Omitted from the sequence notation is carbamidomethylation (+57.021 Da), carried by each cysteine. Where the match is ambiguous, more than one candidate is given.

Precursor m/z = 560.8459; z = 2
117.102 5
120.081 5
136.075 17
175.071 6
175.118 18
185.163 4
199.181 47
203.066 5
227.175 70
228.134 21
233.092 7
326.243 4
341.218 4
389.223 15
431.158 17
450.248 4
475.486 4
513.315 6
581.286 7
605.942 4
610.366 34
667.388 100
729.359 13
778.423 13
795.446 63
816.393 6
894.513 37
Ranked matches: {"LLVQGPPQLR": "99%"}
Molecular formula: C51H89N15O13
Precursor error: +0.7 ppm
Intensity explained: 78%
Bonds covered: 6 of 9
Protein: Basal cell adhesion molecule (BCAM, A0A8C0RAP6)
Location: 442-451
Species: Canis lupus
Order taken from the database: P7-L9
Peak identities: 175.118 = y1 | 199.181 = a2 | 227.175 = b2 | 228.134 = int. VQ | 326.243 = b3 | 341.218 = int. LVQ | 513.315 = y4 | 610.366 = y5 | 667.388 = y6 | 778.423 = y7-NH3 | 795.446 = y7 | 894.513 = y8

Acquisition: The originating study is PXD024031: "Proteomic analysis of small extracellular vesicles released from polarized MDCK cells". The biological source of the sample is Canis lupus familiaris. Recorded for this sample: strain: MDCK; material: small extracellular vesicles (100,000 g pellet) from conditioned medium; medium: culture medium without fetal bovine serum. Digestion of the proteins employed trypsin. Recorded on Q Exactive.